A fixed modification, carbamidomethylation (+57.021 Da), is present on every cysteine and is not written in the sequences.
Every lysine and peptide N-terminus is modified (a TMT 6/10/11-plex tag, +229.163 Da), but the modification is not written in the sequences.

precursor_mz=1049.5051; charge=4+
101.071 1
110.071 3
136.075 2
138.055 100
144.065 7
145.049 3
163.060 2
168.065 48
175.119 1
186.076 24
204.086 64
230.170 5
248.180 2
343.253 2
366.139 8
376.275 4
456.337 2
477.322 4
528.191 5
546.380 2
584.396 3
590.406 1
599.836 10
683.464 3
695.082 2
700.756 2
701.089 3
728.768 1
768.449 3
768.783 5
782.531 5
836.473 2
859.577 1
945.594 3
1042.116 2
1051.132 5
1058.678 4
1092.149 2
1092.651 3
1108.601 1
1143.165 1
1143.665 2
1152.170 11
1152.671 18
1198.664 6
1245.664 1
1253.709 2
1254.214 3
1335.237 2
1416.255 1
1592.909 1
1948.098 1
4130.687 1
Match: LLQVVYLHSNNITK, glycosylated (about 2093 Da of glycan, composition uncertain), taking the precursor as the M+2 isotope peak, very likely, 90%
Annotation: Imm-Q (101.071), Imm-H (110.071), Imm-Y (136.075), ox HexNAc fragment (138.055), ox HexNAc fragment (144.065), ox HexNAc-2H2O (168.065), ox HexNAc-H2O (186.076), ox HexNAc (204.086), tag ion (230.170), b1 (343.253), ox HexHexNAc (366.139), y1 (376.275), b2 (456.337), y2 (477.322), ox Hex2HexNAc (528.191), b3 (584.396), y3 (590.406), b4 (683.464), Y0^3 (700.756), Y0^3+i (701.089), Y1^3 (768.449), Y1^3+i (768.783), b5 (782.531), b6 (945.594), b7 (1058.678), Y1^2 (1152.170), Y1^2+i (1152.671), Y2^2 (1253.709), Y2^2+i (1254.214)

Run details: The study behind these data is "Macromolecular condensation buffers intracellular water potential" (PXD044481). Origin (species): Mus musculus. The peptides come from proteins digested with trypsin. Precursors were fragmented using HCD; instrument: Q Exactive.